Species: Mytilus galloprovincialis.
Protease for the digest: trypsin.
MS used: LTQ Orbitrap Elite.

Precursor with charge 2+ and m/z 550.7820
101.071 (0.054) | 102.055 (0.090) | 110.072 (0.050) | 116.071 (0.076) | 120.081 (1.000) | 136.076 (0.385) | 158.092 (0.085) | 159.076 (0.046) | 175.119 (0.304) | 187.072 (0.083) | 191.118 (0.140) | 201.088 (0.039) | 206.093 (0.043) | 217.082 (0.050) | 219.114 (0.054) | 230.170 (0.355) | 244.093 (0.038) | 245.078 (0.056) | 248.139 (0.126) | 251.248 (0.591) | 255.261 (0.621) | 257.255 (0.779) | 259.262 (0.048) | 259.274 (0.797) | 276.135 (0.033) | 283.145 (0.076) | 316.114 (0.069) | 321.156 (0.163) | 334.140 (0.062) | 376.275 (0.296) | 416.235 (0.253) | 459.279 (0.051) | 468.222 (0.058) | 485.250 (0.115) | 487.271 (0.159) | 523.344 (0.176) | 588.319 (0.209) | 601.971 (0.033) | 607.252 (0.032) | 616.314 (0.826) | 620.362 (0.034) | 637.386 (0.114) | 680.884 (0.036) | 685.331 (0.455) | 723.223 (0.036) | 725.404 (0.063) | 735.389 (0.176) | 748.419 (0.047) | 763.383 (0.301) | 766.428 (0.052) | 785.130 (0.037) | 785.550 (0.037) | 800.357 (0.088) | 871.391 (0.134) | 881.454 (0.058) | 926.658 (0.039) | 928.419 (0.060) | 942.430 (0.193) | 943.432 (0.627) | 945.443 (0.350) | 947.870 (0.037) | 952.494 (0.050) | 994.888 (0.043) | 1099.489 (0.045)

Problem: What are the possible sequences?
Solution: (tmt)-ADAEFYR [very strong, 98%]

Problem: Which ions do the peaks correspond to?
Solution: imm. E at 102.055, imm. F at 120.081, imm. Y at 136.076, y1-17 at 158.092, y1 at 175.119, whole tag at 230.170, internal DAE at 316.114, y2-17 at 321.156, b2 at 416.235, a3 at 459.279, y3-17 at 468.222, y3 at 485.250, b3 at 487.271, a4 at 588.319, b4 at 616.314, y5 at 685.331, a5 at 735.389, b5 at 763.383, y6 at 800.357

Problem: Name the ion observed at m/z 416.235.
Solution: The ion b2 gives the peak at m/z 416.235; it corresponds to the first 2 residues (AD), charge 1+.

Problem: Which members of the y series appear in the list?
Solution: y1, y3, y5 and y6.

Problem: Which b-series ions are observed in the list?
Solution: b2, b3, b4 and b5.

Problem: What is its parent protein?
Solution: Band 7 domain-containing protein (MGAL_10B043190, A0A8B6GGD0), residues 258 to 264.